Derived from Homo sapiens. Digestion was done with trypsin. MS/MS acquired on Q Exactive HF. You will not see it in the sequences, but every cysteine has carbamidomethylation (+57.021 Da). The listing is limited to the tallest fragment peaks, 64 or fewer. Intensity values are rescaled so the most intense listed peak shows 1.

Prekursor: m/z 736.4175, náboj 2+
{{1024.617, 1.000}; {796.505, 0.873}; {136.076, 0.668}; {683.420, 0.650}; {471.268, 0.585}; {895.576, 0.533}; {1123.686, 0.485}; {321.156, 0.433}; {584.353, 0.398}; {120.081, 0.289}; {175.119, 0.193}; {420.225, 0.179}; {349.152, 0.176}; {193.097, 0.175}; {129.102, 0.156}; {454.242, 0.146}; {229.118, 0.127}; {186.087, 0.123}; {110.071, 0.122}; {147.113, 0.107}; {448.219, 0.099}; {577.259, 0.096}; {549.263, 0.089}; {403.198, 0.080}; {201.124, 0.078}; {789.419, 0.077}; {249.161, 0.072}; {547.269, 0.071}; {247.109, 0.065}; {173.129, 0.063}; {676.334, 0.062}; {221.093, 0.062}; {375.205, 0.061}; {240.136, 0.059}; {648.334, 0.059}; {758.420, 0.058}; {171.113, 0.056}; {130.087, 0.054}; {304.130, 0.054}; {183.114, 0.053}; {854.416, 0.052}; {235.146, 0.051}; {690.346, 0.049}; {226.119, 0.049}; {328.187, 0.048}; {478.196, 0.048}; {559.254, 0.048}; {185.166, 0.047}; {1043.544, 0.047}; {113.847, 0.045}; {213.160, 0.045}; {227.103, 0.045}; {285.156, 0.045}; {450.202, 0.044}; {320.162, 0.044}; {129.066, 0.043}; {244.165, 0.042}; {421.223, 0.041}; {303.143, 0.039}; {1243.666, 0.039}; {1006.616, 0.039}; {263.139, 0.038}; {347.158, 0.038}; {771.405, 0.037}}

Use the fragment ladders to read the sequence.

From precursor m/z 736.4175 and charge 2+, the neutral mass comes to 1470.820 Da.

y ladder, starting at 19.018 for water plus a proton, read from the C-terminus:
y1 175.119: +156.101 = R
y? 471.268: +296.149 = a gap, not read here
y? 584.353: +113.085 = L/I
y? 683.420: +99.067 = V
y? 796.505: +113.085 = L/I
y? 895.576: +99.071 = V
y? 1024.617: +129.041 = E
y? 1123.686: +99.069 = V
Remaining mass between the last y ion and MH+: 348.14 = a gap, not read here

Start at 1.007 (a proton) and follow the b series from the N-terminus:
b? 129.066: +128.059 = perhaps Q, or A + G (order unknown)
b? 186.087: +57.021 = G
b? 349.152: +163.065 = Y
b? 448.219: +99.067 = V
b? 577.259: +129.040 = E
b? 676.334: +99.075 = V
b? 789.419: +113.085 = L/I

That gives [128.059]GYVEVLVL[296.149]R; these steps do not settle the rest. L is written for L/I.

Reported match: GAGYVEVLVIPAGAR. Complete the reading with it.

Gap 128.059 -> GA (128.059)
Gap 296.149 -> PAGA (296.148)
Its calculated mass is 1470.819 Da, and the precursor gives 1470.820.

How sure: 0.99
Identified fragments: {"y1+": 175.119, "y5+": 471.268, "y6+": 584.353, "y7+": 683.420, "y8+": 796.505, "y9+": 895.576, "y10+": 1024.617, "y11+": 1123.686, "b2+": 129.066, "b3+": 186.087, "b4+": 349.152, "b5+": 448.219, "b6+": 577.259, "b7+": 676.334, "b8+": 789.419, "y5-NH3+": 454.242, "y10-H2O+": 1006.616, "b6-H2O+": 559.254, "b8-H2O+": 771.405, "a4+": 321.156, "a5+": 420.225, "a7+": 648.334, "internal VL-CO": 185.166, "internal GY-CO": 193.097, "internal VE-CO": 201.124, "internal VL": 213.160, "internal GY": 221.093, "internal PAG": 226.119, "internal VE": 229.118, "internal YV-CO": 235.146, "internal YV": 263.139, "internal GYV": 320.162, "internal VEV": 328.187, "immonium Y": 136.076}